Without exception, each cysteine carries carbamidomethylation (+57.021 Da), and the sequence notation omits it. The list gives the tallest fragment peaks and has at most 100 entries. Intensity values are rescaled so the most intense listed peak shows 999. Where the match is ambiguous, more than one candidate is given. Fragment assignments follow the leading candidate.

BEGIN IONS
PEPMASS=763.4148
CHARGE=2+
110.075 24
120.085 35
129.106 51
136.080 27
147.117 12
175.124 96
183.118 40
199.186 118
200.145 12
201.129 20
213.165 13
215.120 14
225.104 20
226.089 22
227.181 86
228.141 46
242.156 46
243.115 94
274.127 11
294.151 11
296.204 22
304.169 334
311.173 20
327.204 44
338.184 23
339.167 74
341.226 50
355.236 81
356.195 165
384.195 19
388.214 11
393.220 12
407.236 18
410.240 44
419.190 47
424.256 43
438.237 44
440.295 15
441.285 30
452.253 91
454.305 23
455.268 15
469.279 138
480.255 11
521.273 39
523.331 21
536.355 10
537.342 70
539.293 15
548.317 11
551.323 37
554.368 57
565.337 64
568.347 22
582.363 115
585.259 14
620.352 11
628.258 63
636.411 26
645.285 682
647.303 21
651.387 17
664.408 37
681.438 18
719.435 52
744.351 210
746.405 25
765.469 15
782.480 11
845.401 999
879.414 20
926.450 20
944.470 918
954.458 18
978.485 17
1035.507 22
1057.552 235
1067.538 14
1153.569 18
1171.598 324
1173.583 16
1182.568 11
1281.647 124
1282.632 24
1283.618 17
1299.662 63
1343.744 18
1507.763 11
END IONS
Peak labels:
mz,ion
419.19,y3 +DER
645.29,y5 +PE
744.35,y6 +V
845.40,y7 +T
944.47,y8 +V
1057.55,y9 +L
1171.60,y10 +N
1299.66,y11 +Q
355.24,b3 +LLQ
469.28,b4 +N
582.36,b5 +L
681.44,b6 +V
782.48,b7 +T
628.26,y5-NH3
926.45,y8-H2O
1281.65,y11-H2O
1282.63,y11-NH3
452.25,b4-NH3
565.34,b5-NH3
664.41,b6-NH3
441.29,a4
554.37,a5
327.20,int NLV
356.20,int LQN
ID: LLQNLVTVPEDER
Conf.: firm
Mods: none; Elemental formula: C66H112N18O23; Error: +0.2 ppm; Explained intensity: 68%; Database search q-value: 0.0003; Stretches of unproven order: P9-E10, D11-R13

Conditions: The sample was taken from Enterobacter cloacae. The sample: strain: ATCC 23355; material: cell lysate; extract: streptavidin enrichment of click-labelled proteins. The proteins had been digested by trypsin. Instrument: Q Exactive Plus. Processing: isotope clusters collapsed and converted to charge 1; other peaks left as measured.